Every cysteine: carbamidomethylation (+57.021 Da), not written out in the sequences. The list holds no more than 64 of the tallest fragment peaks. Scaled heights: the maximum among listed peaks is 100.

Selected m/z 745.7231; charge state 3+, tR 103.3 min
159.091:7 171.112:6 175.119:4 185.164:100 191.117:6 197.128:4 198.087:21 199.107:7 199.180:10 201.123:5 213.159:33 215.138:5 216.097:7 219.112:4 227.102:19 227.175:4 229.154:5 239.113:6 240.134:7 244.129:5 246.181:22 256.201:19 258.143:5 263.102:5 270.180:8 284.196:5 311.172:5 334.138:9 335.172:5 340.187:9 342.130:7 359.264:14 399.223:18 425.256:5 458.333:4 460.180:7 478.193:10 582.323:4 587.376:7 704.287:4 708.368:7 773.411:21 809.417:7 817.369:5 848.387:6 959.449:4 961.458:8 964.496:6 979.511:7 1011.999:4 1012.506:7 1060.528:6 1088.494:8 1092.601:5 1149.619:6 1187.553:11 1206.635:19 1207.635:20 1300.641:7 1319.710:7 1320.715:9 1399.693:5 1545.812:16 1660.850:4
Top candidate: VLGSAFDPELGGKDFDEVLVK
Assignment confidence: 99%
Mods: none | Molecular formula: C102H159N23O33 | Mass error: +0.2 ppm | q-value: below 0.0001 | From protein: Heat shock 70 kDa protein 4a (hspa4a, Q7ZU46) | Taxon: Danio rerio | Order not shown by the fragments: V1-L2, S4-F6, P8-E9, G12-K13, D14-D16, V20-K21
Peak labels:
y2	246.181
y3	359.264
y4	458.333
y5	587.376
y8	964.496
y10	1149.619
y11	1206.635
y12	1319.710
y14	1545.812
y14^2+	773.411
y15	1660.850
y19^2+	1011.999
b2	213.159
b3	270.180
y2-NH3	229.154
a2	185.164
LG internal	171.112
AF-CO internal	191.117
GSA-H2O internal	198.087
PE-CO internal	199.107
GSA internal	216.097
AF internal	219.112
PE internal	227.102
LGS-H2O internal	240.134
KD internal	244.129
LGS internal	258.143
FD internal	263.102
AFD internal	334.138
PEL internal	340.187
DPE internal	342.130
PELGGK internal	582.323
y19^2+ iso1	1012.506
y11 iso1	1207.635
y12 iso1	1320.715

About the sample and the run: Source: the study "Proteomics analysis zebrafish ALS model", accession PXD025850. Material from Danio rerio was analysed. Sample conditions: material: whole larvae; time: 6 days post fertilization. Peptides were produced with trypsin as the protease. Instrument = Q Exactive.